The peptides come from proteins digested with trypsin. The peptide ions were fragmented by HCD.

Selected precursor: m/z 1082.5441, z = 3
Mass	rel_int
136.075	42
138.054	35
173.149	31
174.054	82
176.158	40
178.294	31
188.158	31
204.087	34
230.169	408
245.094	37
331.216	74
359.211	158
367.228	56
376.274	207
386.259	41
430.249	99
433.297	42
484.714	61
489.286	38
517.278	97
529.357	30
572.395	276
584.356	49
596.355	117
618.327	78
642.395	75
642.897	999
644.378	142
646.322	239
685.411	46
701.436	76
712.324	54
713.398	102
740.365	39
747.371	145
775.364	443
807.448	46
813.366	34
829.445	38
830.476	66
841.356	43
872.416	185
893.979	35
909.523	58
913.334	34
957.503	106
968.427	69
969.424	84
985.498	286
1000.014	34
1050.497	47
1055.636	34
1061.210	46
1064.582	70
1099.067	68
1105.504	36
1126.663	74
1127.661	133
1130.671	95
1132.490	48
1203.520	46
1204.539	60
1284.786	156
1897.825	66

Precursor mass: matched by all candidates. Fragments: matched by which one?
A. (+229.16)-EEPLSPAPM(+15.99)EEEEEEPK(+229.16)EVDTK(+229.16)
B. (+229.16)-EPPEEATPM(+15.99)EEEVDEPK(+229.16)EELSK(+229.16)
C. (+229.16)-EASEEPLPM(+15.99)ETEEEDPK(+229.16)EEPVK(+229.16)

Candidate C, (+229.16)-EASEEPLPM(+15.99)ETEEEDPK(+229.16)EEPVK(+229.16).

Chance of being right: 99%
Interpreted peaks:
  642.897 y7++
  775.364 b5+
  230.169 tag ion
  985.498 b7+
  572.395 y3+
  646.322 b4+
  376.274 y1+
  872.416 b6+
  359.211 b1+
  1284.786 y7+
  747.371 a5+
  957.503 a7+
  713.398 int. PK(+229.16)EE
  430.249 b2+
  517.278 b3+
  618.327 a4+
  701.436 y4+
  331.216 a1+
  830.476 y5+
  1897.825 b15-CH4SO+
  909.523 int. PK(+229.16)EEPV
  584.356 int. PK(+229.16)E
  1061.210 precursor-CH4SO+++
  489.286 a3+
  829.445 y10++
  245.094 int. PM(+15.99)
  893.979 y11++
  1000.014 y13-H2O++